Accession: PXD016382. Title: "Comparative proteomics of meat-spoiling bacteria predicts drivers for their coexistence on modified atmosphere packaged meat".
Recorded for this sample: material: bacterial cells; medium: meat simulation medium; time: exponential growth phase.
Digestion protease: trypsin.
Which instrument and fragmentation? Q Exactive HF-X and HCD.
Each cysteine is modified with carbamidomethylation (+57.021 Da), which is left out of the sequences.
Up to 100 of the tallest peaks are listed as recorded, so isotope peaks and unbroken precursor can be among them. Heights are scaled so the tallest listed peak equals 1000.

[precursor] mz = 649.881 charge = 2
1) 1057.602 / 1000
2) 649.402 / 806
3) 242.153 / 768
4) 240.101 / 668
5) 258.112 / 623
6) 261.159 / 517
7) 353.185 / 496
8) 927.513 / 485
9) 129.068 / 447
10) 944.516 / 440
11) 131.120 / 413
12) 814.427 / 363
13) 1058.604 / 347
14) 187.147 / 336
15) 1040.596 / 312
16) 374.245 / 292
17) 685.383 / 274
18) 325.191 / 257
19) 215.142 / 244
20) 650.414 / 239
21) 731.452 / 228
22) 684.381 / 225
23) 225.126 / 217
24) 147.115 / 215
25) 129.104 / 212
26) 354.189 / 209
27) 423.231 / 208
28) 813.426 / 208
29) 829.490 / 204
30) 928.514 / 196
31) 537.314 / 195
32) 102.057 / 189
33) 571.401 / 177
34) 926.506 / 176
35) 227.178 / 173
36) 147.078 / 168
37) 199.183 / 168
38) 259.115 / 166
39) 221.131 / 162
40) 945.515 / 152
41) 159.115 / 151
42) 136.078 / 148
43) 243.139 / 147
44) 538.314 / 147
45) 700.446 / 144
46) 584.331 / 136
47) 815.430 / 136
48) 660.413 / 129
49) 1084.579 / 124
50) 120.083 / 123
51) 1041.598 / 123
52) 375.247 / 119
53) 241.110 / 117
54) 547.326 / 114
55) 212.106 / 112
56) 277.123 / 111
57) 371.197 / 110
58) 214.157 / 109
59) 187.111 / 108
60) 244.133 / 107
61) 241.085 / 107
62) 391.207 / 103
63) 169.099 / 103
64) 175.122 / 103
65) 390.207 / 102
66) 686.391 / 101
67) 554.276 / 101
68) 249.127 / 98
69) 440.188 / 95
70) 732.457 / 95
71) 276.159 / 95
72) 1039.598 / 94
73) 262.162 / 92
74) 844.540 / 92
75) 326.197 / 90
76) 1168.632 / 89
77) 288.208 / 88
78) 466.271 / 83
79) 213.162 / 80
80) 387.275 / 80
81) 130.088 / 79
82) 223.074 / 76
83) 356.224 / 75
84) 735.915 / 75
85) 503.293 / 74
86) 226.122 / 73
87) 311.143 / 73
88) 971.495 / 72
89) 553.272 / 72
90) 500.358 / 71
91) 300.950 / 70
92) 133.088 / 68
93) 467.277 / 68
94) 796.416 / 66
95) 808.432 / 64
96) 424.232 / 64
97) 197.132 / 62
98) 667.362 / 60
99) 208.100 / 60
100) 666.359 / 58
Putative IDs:
#1 LQLDEEALVLR [99%]
Mods: none; Theoretical neutral mass: 1297.7242 Da; Protein's organism: Carnobacterium maltaromaticum; Order not shown by the fragments: L1-Q2
Peak identities: 175.122 is y(1), 288.208 is y(2), 387.275 is y(3), 500.358 is y(4), 571.401 is y(5), 700.446 is y(6), 829.490 is y(7), 944.516 is y(8), 1057.602 is y(9), 242.153 is b(2), 926.506 is y(8)-H2O, 1039.598 is y(9)-H2O, 1168.632 is y(10)-NH3, 584.331 is y(10)-H2O²⁺, 225.126 is b(2)-NH3, 214.157 is a(2), 102.057 is imm. E, 945.515 is y(8)+i, 1058.604 is y(9)+i
Further peaks fit a co-eluting peptide: EQILEFYINK (2+), giving 147.115 is y(1), 258.112 is b(2), 261.159 is y(2), 371.197 is b(3), 374.245 is y(3), 537.314 is y(4), 684.381 is y(5), 813.426 is y(6)